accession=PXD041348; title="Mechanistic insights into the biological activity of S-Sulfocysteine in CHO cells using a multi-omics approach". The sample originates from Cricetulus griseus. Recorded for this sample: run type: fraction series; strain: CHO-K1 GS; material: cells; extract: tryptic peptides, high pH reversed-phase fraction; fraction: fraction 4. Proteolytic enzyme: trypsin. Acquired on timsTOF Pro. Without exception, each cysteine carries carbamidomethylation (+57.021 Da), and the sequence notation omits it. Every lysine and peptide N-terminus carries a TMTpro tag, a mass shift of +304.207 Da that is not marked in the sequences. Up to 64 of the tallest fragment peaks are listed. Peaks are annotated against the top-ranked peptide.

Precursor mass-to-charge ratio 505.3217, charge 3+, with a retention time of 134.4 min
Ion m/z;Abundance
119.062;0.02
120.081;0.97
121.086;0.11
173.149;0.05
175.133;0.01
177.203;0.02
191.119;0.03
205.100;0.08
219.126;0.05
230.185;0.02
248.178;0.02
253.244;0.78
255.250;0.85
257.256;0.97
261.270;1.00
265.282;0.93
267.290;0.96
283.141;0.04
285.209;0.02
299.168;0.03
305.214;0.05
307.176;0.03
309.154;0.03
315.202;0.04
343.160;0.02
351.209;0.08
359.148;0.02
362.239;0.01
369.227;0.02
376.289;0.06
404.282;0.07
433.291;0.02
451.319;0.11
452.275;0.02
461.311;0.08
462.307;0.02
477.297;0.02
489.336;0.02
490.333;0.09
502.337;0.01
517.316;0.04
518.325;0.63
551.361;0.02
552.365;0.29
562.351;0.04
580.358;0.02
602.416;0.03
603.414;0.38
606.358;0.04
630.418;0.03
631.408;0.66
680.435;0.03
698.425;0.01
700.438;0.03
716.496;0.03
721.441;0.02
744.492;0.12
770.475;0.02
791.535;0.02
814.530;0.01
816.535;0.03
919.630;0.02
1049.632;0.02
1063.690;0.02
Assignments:
imm. F: 120.081
b(4): 631.408
b(3): 518.325
a(4): 603.414
y(2): 552.365
b(5): 744.492
imm. F isotope: 121.086
y(1): 451.319
a(3): 490.333
b(1): 404.282
a(1): 376.289
tag ion: 305.214
a(5): 716.496
y(4): 770.475
Best candidate: VGGLLAFTK
Estimated probability: 99%
Other candidates: none found
Monoisotopic mass: 1512.9525 Da; Precursor error: -6.1 ppm; Matched intensity: 35%; Measured neutral mass: 1512.943 Da